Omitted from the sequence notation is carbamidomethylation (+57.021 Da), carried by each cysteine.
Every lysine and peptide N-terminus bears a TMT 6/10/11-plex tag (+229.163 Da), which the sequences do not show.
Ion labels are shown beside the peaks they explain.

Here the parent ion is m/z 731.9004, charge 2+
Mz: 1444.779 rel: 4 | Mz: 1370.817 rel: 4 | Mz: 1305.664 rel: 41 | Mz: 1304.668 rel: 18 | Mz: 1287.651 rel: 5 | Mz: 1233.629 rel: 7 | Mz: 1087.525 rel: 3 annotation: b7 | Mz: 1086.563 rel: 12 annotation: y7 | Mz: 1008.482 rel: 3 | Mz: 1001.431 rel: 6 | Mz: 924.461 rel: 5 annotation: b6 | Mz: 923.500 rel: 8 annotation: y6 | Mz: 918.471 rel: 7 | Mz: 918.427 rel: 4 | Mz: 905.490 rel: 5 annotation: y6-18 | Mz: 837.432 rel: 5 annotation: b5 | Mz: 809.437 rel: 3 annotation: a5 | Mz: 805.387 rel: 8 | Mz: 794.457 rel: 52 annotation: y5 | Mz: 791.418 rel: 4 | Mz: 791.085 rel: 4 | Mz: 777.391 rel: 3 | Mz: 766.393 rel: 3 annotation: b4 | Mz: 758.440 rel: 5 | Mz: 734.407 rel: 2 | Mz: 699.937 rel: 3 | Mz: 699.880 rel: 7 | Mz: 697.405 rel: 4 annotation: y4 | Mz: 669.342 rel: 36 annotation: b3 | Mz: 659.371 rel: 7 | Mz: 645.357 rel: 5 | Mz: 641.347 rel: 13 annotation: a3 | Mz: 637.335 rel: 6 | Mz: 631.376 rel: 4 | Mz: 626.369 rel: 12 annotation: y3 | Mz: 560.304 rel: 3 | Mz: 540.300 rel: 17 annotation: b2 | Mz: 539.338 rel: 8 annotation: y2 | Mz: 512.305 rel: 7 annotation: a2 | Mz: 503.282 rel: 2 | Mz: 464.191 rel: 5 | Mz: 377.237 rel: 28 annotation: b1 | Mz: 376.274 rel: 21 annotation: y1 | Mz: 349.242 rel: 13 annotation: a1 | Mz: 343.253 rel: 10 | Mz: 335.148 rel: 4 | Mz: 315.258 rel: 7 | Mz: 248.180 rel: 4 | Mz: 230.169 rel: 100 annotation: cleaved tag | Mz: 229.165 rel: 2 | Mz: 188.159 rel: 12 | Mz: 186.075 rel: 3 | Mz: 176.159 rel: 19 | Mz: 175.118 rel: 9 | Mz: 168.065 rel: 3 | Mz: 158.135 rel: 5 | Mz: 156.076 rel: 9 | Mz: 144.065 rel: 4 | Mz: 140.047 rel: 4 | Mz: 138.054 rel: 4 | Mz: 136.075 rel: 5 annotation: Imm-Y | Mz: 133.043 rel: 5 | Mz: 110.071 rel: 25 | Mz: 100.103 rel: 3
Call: FYEPASYK
Posterior probability: 99%
Other contenders: none close
Mods: only the fixed ones
Elemental formula: C65[13C]8H105N11[15N]2O18
Precursor mass error: -3.2 ppm
Matched intensity: 55%
Bond coverage: 7 of 7
Order not shown by the fragments: none

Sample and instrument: In terms of species, the sample is from Nematostella vectensis. Proteolytic enzyme: trypsin. Instrument: Q Exactive.